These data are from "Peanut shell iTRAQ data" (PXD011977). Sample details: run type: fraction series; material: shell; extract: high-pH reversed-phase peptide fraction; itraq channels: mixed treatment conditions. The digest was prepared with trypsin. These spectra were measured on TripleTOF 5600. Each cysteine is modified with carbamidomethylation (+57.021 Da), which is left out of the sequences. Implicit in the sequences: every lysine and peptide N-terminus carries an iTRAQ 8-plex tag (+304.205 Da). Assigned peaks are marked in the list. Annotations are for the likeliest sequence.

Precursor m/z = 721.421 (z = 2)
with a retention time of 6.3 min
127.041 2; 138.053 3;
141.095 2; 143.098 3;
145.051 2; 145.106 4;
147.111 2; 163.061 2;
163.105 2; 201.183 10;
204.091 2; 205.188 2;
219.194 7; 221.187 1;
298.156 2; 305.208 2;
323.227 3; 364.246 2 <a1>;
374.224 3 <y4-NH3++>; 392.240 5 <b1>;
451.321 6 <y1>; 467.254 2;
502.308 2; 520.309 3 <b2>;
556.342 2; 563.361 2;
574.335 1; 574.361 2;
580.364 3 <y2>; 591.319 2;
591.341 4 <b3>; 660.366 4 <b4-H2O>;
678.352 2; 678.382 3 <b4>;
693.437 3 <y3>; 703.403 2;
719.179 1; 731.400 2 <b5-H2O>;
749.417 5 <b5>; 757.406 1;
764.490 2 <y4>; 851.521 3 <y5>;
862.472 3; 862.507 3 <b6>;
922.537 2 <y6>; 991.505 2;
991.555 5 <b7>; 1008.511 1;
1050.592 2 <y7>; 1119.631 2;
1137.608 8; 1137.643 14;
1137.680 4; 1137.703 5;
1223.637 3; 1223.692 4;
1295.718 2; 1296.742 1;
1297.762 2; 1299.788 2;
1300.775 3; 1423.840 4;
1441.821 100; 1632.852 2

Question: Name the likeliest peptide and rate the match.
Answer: SQASALEK - 0.99